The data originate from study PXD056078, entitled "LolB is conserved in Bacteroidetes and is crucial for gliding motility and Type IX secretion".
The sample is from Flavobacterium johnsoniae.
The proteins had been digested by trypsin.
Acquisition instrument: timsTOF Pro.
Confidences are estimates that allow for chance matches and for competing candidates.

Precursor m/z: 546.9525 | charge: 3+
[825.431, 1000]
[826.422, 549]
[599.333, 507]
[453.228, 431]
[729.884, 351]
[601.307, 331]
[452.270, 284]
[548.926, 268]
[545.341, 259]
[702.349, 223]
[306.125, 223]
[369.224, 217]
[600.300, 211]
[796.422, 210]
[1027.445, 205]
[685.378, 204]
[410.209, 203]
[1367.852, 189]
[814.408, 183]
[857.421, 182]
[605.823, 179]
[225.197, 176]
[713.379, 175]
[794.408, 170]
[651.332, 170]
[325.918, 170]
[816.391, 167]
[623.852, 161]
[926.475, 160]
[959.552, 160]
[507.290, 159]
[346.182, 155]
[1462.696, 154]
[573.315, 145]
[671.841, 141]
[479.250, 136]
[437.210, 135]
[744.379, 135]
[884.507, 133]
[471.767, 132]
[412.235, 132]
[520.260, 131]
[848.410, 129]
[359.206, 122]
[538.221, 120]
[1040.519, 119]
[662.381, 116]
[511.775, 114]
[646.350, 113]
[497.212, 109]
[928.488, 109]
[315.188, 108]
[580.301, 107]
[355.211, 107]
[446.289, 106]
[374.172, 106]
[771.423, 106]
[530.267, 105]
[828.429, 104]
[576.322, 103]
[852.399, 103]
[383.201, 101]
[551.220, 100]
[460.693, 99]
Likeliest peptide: MHIAFLTPEFPHAK (0.99)
Chemical formula: C78H115N19O18S
Precursor mass error: -1.9 ppm
Cleavages seen: 7 of 13
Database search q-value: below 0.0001
Organism: Flavobacterium johnsoniae
Observed mass: 1637.836 Da
Order taken from the database: M1-A4, P8-E9, H12-K14
What each peak is:
[825.431, 1000] = y(7)
[826.422, 549] = ?
[599.333, 507] = y(5)
[453.228, 431] = b(4)
[729.884, 351] = ?
[601.307, 331] = ?
[452.270, 284] = y(4)
[548.926, 268] = ?
[545.341, 259] = ?
[702.349, 223] = b(12)-H2O^2
[306.125, 223] = ?
[369.224, 217] = ?
[600.300, 211] = b(5)
[796.422, 210] = b(7)-H2O
[1027.445, 205] = ?
[685.378, 204] = ?
[410.209, 203] = ?
[1367.852, 189] = ?
[814.408, 183] = ?
[857.421, 182] = ?
[605.823, 179] = ?
[225.197, 176] = ?
[713.379, 175] = b(6)
[794.408, 170] = ?
[651.332, 170] = ?
[325.918, 170] = ?
[816.391, 167] = ?
[623.852, 161] = ?
[926.475, 160] = y(8)
[959.552, 160] = ?
[507.290, 159] = ?
[346.182, 155] = ?
[1462.696, 154] = ?
[573.315, 145] = ?
[671.841, 141] = ?
[479.250, 136] = ?
[437.210, 135] = ?
[744.379, 135] = ?
[884.507, 133] = ?
[471.767, 132] = ?
[412.235, 132] = ?
[520.260, 131] = ?
[848.410, 129] = ?
[359.206, 122] = ?
[538.221, 120] = ?
[1040.519, 119] = b(9)
[662.381, 116] = ?
[511.775, 114] = y(9)-NH3^2
[646.350, 113] = ?
[497.212, 109] = ?
[928.488, 109] = ?
[315.188, 108] = ?
[580.301, 107] = ?
[355.211, 107] = y(3)
[446.289, 106] = ?
[374.172, 106] = int PEF
[771.423, 106] = ?
[530.267, 105] = ?
[828.429, 104] = ?
[576.322, 103] = ?
[852.399, 103] = ?
[383.201, 101] = ?
[551.220, 100] = ?
[460.693, 99] = ?